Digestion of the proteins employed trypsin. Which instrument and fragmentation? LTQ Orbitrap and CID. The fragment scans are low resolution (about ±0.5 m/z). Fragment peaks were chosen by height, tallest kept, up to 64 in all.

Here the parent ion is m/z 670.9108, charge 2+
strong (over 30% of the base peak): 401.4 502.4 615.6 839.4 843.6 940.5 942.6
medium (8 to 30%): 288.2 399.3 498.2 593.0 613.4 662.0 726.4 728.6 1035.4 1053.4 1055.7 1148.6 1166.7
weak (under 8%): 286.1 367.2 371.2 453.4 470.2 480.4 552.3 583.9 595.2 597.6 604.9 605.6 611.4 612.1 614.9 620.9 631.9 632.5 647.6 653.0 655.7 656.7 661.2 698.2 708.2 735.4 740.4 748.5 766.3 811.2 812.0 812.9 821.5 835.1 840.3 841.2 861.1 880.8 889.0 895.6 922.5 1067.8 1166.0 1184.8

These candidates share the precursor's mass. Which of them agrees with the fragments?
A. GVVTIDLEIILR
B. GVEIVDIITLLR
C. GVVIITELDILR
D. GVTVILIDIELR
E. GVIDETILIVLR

Option B.

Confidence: 99%
Marked peaks: b3+ 286.1; y2+ 288.2; b4+ 399.3; y3+ 401.4; a5+ 470.2; b5+ 498.2; y4+ 502.4; y10++ 593.0; b6-H2O+ 595.2; b6+ 613.4; y5+ 615.6; parent-H2O++ 662.0; b7+ 726.4; y6+ 728.6; b8-H2O+ 821.5; b8+ 839.4; b8+ iso1 840.3; y7+ 843.6; b9-H2O+ 922.5; b9+ 940.5; y8+ 942.6; y9+ 1055.7; b11-H2O+ 1148.6; b11+ 1166.7; y10+ 1184.8